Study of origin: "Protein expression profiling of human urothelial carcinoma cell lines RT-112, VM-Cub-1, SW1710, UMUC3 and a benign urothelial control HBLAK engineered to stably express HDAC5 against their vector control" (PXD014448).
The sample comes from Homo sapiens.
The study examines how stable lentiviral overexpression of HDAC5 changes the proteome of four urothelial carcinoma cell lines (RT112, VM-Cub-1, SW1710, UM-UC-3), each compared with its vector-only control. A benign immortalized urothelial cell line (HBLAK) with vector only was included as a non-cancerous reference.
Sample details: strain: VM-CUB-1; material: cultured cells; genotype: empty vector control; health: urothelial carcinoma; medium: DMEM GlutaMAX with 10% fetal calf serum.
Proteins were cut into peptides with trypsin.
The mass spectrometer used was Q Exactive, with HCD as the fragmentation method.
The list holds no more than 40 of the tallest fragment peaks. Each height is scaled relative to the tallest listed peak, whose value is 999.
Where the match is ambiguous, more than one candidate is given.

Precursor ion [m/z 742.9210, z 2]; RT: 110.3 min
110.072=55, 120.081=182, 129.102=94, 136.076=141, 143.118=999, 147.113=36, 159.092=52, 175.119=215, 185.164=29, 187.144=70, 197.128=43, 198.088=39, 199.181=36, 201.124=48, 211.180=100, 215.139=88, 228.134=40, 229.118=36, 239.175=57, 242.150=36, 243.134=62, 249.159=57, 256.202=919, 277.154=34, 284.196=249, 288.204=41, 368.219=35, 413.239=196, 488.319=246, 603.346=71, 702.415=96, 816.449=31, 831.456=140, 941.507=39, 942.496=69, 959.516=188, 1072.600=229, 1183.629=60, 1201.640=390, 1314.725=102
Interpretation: [+57.0215]-LLELQEVDSLLR (prob. 75%); alternatively another sequence or form (prob. 25%)
Observed mass: 1483.827 Da
Fragment assignments: a1 (143.118) | y1 (175.119) | SL internal (201.124) | LE-CO internal (215.139) | EV internal (229.118) | LQ internal (242.150) | LE internal (243.134) | a2 (256.202) | b2 (284.196) | y2 (288.204) | b3 (413.239) | y4 (488.319) | y5 (603.346) | y6 (702.415) | y7 (831.456) | y8-H2O (941.507) | y8-NH3 (942.496) | y8 (959.516) | y9 (1072.600) | y10-H2O (1183.629) | y10 (1201.640) | y11 (1314.725)